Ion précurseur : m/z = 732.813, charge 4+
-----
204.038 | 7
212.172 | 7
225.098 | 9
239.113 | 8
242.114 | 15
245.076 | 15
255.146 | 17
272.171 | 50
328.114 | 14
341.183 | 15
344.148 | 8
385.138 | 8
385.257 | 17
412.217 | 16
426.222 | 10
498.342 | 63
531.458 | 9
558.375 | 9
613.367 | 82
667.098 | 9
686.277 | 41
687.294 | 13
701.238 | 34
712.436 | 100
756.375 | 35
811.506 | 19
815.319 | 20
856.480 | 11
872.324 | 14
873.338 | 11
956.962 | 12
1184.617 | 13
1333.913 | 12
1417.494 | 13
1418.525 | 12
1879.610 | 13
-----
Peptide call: HSTSGTDEGEDGDEPDDGSNDVVDLLPR
Estimated probability: 0.90
Mods: none
Formula: C116H178N34O55
Monoisotopic mass: 2927.2177 Da
Matched intensity: 69%
Cleavages seen: 12 of 27
Source protein: Cytoskeleton-associated protein 5 (CKAP5, Q14008)
Position in protein: 827-854
Species: Homo sapiens
Precursor neutral mass: 2927.223 Da
Peak annotations:
* 225.098 = b2
* 245.076 = int(DE)
* 255.146 = y2-17
* 272.171 = y2
* 328.114 = int(PDD)
* 385.138 = int(PDDG)
* 385.257 = y3
* 498.342 = y4
* 613.367 = y5
* 686.277 = b7
* 712.436 = y6
* 756.375 = y14^2+
* 811.506 = y7
* 815.319 = b8
* 872.324 = b9
* 1184.617 = y11
* 1417.494 = b14

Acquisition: Taxonomy: Homo sapiens. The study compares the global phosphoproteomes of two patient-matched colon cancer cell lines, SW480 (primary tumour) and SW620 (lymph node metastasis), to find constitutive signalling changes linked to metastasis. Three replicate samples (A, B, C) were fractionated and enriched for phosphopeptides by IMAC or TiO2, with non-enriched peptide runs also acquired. The sample: material: cultured colon cancer cells; method: Q Exactive LC-MS/MS. Peptides were generated by digestion with trypsin. Ion dissociation was performed by HCD.